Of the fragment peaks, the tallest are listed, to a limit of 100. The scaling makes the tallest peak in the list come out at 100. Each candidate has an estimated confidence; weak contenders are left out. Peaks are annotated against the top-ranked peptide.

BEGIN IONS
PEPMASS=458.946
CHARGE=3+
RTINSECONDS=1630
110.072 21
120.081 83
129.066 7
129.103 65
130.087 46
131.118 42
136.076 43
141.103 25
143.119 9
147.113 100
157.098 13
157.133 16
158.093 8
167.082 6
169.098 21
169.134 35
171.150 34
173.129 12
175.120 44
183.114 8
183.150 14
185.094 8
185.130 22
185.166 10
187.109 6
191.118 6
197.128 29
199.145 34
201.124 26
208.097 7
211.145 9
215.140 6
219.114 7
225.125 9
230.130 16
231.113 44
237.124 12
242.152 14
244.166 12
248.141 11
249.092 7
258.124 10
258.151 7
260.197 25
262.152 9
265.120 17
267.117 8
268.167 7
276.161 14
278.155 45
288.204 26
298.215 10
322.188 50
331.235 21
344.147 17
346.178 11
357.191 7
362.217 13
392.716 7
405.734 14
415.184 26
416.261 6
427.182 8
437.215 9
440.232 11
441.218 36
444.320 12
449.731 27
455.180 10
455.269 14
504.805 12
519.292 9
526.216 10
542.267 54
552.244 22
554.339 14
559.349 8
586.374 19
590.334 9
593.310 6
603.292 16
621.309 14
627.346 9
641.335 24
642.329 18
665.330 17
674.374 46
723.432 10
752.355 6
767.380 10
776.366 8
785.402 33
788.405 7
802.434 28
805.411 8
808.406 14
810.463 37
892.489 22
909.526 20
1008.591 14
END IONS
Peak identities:
175.120  y1
288.204  y2
586.374  y5
723.432  y6
362.217  y6^2
810.463  y7
405.734  y7^2
909.526  y8
455.269  y8^2
1008.591  y9
504.805  y9^2
554.339  y10^2
169.098  b2
268.167  b3
158.093  y1-17
892.489  y8-17
141.103  a2
110.072  imm H
Candidate: APVVVVSHQAVLR
Assignment confidence: very strong, 99%
Alternatives: none
Modified residues: none; Molecular formula: C62H107N19O16; Calculated monoisotopic mass: 1373.8143 Da; Explained intensity: 17%; Precursor neutral mass: 1373.816 Da; Residues the ladder does not order: A1-P2, Q9-V11

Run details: Proteolysis was carried out with trypsin. Fragmentation = HCD.